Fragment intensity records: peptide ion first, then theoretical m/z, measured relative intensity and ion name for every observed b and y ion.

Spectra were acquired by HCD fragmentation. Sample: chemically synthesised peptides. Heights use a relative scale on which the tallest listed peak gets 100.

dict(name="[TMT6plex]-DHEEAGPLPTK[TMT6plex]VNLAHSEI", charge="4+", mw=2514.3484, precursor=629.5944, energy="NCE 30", mz_array=[132.102, 241.632, 306.153, 345.197, 348.177, 370.674, 392.203, 406.193, 434.704, 479.947, 482.256, 483.230, 485.235, 517.642, 539.772, 545.303, 549.993, 556.273, 569.000, 578.326, 592.679, 611.299, 616.340, 620.367, 654.035, 669.357, 670.890, 677.714, 678.707, 719.417, 723.400, 740.341, 752.411, 775.959, 783.400, 811.378, 824.485, 852.996, 868.400, 888.514, 953.036, 1016.067, 1078.537, 1437.826], intensity_array=[2, 11, 38, 8, 3, 87, 2, 56, 82, 18, 29, 57, 17, 2, 21, 2, 12, 7, 4, 2, 1, 10, 6, 3, 6, 3, 5, 3, 1, 100, 3, 10, 1, 8, 4, 11, 26, 21, 25, 14, 3, 2, 3, 1], assignment=["y(1)", "b(2)++", "b(3)++", "b(1)", "y(3)", "b(4)++", "y(7)++", "b(5)++", "b(6)++", "y(11)+++", "b(2)", "b(7)++", "y(4)", "y(12)+++", "b(8)++", "b(11)+++", "y(13)+++", "y(5)", "y(14)+++", "b(12)+++", "y(15)+++", "b(3)", "b(13)+++", "y(9)++", "b(14)+++", "y(6)", "y(10)++", "b(15)+++", "y(17)+++", "y(11)++", "b(16)+++", "b(4)", "b(17)+++", "y(12)++", "y(7)", "b(5)", "y(13)++", "y(14)++", "b(6)", "y(15)++", "y(16)++", "b(15)++", "b(8)", "y(11)"])

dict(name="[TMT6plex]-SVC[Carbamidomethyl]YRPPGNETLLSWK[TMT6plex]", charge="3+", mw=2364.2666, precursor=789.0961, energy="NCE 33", mz_array=[376.276, 448.237, 562.355, 649.387, 695.343, 735.911, 762.471, 802.409, 858.951], intensity_array=[100, 67, 33, 67, 33, 33, 33, 33, 33], assignment=["y(1)", "b(5)++", "y(2)", "y(3)", "b(10)++", "y(11)++", "y(4)", "b(12)++", "b(13)++"])

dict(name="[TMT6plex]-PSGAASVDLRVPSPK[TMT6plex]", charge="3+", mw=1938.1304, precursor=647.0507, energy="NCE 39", mz_array=[237.168, 376.276, 414.255, 471.276, 473.328, 513.337, 542.314, 560.361, 592.335, 613.351, 657.413, 700.383, 756.482, 763.449, 782.438, 799.451, 914.478, 1025.667, 1027.562, 1326.794], intensity_array=[6, 73, 12, 15, 100, 93, 29, 16, 10, 29, 67, 33, 15, 3, 3, 8, 71, 11, 7, 3], assignment=["y(2)++", "y(1)", "b(2)", "b(3)", "y(2)", "y(7)++", "b(4)", "y(3)", "b(10)++", "b(5)", "y(4)", "b(6)", "y(5)", "y(13)++", "b(14)++", "b(7)", "b(8)", "y(7)", "b(9)", "y(10)"])

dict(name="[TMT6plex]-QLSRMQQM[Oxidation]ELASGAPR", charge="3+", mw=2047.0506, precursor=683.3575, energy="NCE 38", mz_array=[175.119, 272.172, 343.209, 357.727, 358.229, 400.230, 423.247, 471.313, 487.262, 551.305, 558.299, 624.823, 671.383, 689.344, 745.886, 781.405, 800.426, 824.921, 845.922, 853.432, 888.950, 937.477, 947.461], intensity_array=[67, 59, 9, 52, 80, 41, 7, 43, 76, 17, 91, 9, 100, 33, 15, 13, 57, 7, 7, 15, 11, 4, 15], assignment=["y(1)", "y(2)", "y(3)", "b(4)++", "b(1)", "y(4)", "b(5)++", "b(2)", "y(5)", "b(7)++", "y(6)", "b(8)++", "y(7)", "b(9)++", "b(10)++", "b(11)++", "y(8)", "b(12)++", "y(15)++", "b(13)++", "b(14)++", "b(15)++", "y(9)"])

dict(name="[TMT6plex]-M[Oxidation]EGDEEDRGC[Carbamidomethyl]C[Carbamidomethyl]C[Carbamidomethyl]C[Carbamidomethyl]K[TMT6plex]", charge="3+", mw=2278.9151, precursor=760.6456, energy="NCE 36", mz_array=[268.657, 348.672, 376.276, 377.206, 428.687, 506.248, 508.703, 536.306, 537.214, 563.270, 604.259, 615.264, 672.778, 678.297, 696.337, 737.299, 801.820, 807.339, 856.368, 859.334, 887.844, 936.382, 952.366, 1016.398, 1051.409, 1073.420], intensity_array=[3, 3, 24, 6, 14, 5, 4, 32, 4, 5, 4, 100, 77, 18, 31, 27, 94, 10, 30, 5, 43, 14, 51, 15, 13, 41], assignment=["y(2)++", "y(3)++", "y(1)", "b(1)", "y(4)++", "b(2)", "y(5)++", "y(2)", "y(6)++", "b(3)", "b(8)++", "y(7)++", "y(8)++", "b(4)", "y(3)", "y(9)++", "y(10)++", "b(5)", "y(4)", "y(11)++", "y(12)++", "b(6)", "y(13)++", "y(5)", "b(7)", "y(6)"])

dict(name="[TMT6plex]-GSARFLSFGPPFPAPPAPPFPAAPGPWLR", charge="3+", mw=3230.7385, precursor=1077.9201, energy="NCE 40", mz_array=[175.119, 287.192, 288.203, 374.224, 434.245, 474.777, 482.772, 548.311, 571.335, 576.822, 601.362, 625.348, 628.357, 653.359, 673.875, 725.409, 747.409, 785.930, 795.935, 796.446, 831.454, 867.484, 948.546, 964.536, 1095.615, 1111.605, 1152.636, 1208.657, 1305.710, 1376.747, 1473.800, 1493.810, 1570.853, 1641.890, 1661.900, 1738.943], intensity_array=[45, 6, 4, 5, 6, 6, 15, 6, 7, 55, 7, 93, 6, 76, 59, 62, 77, 17, 18, 31, 29, 17, 9, 100, 10, 25, 38, 58, 80, 19, 37, 9, 21, 7, 6, 6], assignment=["y(1)", "b(1)", "y(2)", "b(2)", "y(8)++", "b(7)++", "y(9)++", "b(8)++", "y(4)", "b(9)++", "b(4)", "b(10)++", "y(5)", "y(12)++", "b(11)++", "y(6)", "b(12)++", "y(15)++", "b(13)++", "y(7)", "b(14)++", "y(8)", "b(7)", "y(9)", "b(8)", "y(10)", "b(9)", "y(11)", "y(12)", "y(13)", "y(14)", "b(12)", "y(15)", "y(16)", "b(14)", "y(17)"])

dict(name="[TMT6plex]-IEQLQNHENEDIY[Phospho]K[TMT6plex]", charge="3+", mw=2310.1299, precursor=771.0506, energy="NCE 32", mz_array=[343.254, 376.276, 472.297, 546.804, 600.355, 611.325, 619.305, 668.346, 678.805, 713.440, 732.389, 732.868, 735.827, 790.381, 841.498, 846.923, 847.416, 955.541, 976.459, 1090.502, 1219.545], intensity_array=[13, 46, 10, 48, 23, 100, 44, 44, 31, 25, 68, 69, 9, 78, 41, 16, 67, 53, 22, 44, 9], assignment=["b(1)", "y(1)", "b(2)", "b(7)++", "b(3)", "b(8)++", "y(2)", "b(9)++", "y(8)++", "b(4)", "y(3)", "b(10)++", "y(9)++", "b(11)++", "b(5)", "b(12)++", "y(4)", "b(6)", "y(5)", "y(6)", "y(7)"])

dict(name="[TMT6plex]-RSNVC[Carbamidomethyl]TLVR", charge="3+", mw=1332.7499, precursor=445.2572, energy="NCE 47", mz_array=[175.119, 193.639, 194.139, 237.155, 274.187, 294.177, 343.711, 386.271, 387.271, 423.726, 473.303, 474.250, 474.750, 488.319, 530.792, 587.346, 648.350, 686.415, 747.418, 846.445, 861.461, 947.493, 948.493], intensity_array=[100, 19, 3, 6, 20, 25, 8, 4, 19, 25, 4, 7, 2, 26, 1, 8, 23, 4, 4, 3, 3, 2, 4], assignment=["y(1)", "b(1)++", "y(3)++", "b(2)++", "y(2)", "b(3)++", "b(4)++", "b(1)", "y(3)", "b(5)++", "b(2)", "b(6)++", "y(8)++", "y(4)", "b(7)++", "b(3)", "y(5)", "b(4)", "y(6)", "b(5)", "y(7)", "b(6)", "y(8)"])

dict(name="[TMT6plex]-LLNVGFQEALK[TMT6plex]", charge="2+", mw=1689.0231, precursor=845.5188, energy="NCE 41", mz_array=[343.254, 376.276, 456.338, 489.360, 560.397, 570.381, 669.450, 689.440, 726.471, 817.498, 873.540, 964.567, 1001.598, 1021.588, 1120.656, 1130.641, 1201.678, 1234.699, 1314.762, 1347.783], intensity_array=[100, 68, 52, 31, 35, 92, 23, 17, 26, 11, 12, 6, 9, 19, 6, 12, 7, 5, 2, 4], assignment=["b(1)", "y(1)", "b(2)", "y(2)", "y(3)", "b(3)", "b(4)", "y(4)", "b(5)", "y(5)", "b(6)", "y(6)", "b(7)", "y(7)", "y(8)", "b(8)", "b(9)", "y(9)", "b(10)", "y(10)"])

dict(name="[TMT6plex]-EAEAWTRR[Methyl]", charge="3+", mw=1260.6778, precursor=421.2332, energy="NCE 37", mz_array=[189.135, 223.645, 316.685, 352.204, 359.213, 416.725, 430.250, 446.283, 452.243, 559.292, 630.330, 816.409], intensity_array=[100, 1, 3, 21, 19, 2, 36, 2, 12, 41, 19, 2], assignment=["y(1)", "y(3)++", "y(4)++", "y(5)++", "b(1)", "y(6)++", "b(2)", "y(3)", "y(7)++", "b(3)", "b(4)", "b(5)"])

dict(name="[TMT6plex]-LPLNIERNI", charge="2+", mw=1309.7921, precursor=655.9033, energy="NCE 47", mz_array=[132.102, 246.145, 343.254, 402.246, 440.307, 531.289, 533.335, 553.391, 644.373, 667.434, 758.416, 780.518, 871.500, 909.561, 968.552], intensity_array=[3, 5, 100, 19, 8, 9, 2, 23, 4, 37, 7, 4, 4, 3, 18], assignment=["y(1)", "y(2)", "b(1)", "y(3)", "b(2)", "y(4)", "b(7)++", "b(3)", "y(5)", "b(4)", "y(6)", "b(5)", "y(7)", "b(6)", "y(8)"])

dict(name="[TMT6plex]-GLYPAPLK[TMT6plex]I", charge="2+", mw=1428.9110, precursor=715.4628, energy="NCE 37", mz_array=[287.192, 350.252, 400.276, 489.360, 563.339, 649.915, 660.392, 699.497, 731.429, 770.534, 867.586, 941.566, 1030.650, 1143.734], intensity_array=[31, 4, 100, 30, 95, 17, 9, 76, 31, 13, 80, 5, 17, 5], assignment=["b(1)", "y(4)++", "b(2)", "y(2)", "b(3)", "b(8)++", "b(4)", "y(4)", "b(5)", "y(5)", "y(6)", "b(7)", "y(7)", "y(8)"])

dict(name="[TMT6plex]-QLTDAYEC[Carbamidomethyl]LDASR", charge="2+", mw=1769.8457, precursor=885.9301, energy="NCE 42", mz_array=[175.119, 262.151, 333.188, 358.229, 448.215, 471.313, 561.299, 572.361, 687.387, 721.330, 758.425, 850.372, 921.488, 1013.436, 1050.531, 1084.473, 1199.500, 1300.547, 1413.631, 1596.741], intensity_array=[54, 9, 100, 79, 8, 21, 3, 6, 41, 11, 23, 1, 8, 2, 5, 14, 1, 2, 2, 1], assignment=["y(1)", "y(2)", "y(3)", "b(1)", "y(4)", "b(2)", "y(5)", "b(3)", "b(4)", "y(6)", "b(5)", "y(7)", "b(6)", "y(8)", "b(7)", "y(9)", "y(10)", "y(11)", "y(12)", "b(12)"])